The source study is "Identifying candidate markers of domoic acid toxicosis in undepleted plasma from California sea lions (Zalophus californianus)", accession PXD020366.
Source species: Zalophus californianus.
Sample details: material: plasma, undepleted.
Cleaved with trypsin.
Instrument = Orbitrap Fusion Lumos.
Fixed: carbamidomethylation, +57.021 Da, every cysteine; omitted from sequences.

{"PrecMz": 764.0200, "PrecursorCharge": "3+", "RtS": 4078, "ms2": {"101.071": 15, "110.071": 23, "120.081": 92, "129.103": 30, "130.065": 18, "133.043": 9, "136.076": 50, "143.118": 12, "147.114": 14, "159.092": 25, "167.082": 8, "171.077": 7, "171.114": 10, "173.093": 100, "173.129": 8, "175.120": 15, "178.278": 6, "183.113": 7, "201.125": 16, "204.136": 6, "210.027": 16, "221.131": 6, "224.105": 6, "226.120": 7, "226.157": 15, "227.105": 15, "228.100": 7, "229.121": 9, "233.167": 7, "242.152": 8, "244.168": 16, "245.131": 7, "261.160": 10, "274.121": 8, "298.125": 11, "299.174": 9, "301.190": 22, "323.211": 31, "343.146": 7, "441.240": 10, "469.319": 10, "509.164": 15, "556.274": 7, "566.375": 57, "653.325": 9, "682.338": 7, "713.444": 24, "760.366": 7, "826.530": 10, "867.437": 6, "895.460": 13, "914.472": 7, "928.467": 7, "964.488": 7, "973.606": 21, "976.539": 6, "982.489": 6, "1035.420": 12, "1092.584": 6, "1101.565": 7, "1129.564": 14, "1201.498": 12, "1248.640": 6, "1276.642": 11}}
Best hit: FRHPDLESFFSSSSTGSTFPG (0.90)
Mods: none | Monoisotopic mass: 2289.0338 Da | Error: +1.9 ppm | Matched intensity: 32% | Backbone bonds with an ion: 8 of 20 | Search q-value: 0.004 | Source protein: Fibrinogen alpha chain (FGA, A0A6J2DLB9) | Measured neutral mass: 2289.038 Da | Residues whose order the peaks leave open: F1-H3, P4-D5, L6-E7, S12-F19, P20-G21
Interpreted peaks: 173.093 is y2, 441.240 is b3, 653.325 is b5, 895.460 is b7, 982.489 is b8, 1129.564 is b9, 1276.642 is b10, 682.338 is b11++, 964.488 is b8-H2O, 556.274 is b9-H2O++, 760.366 is b13-H2O++, 1101.565 is a9, 1248.640 is a10, 110.071 is Imm-H, 120.081 is Imm-F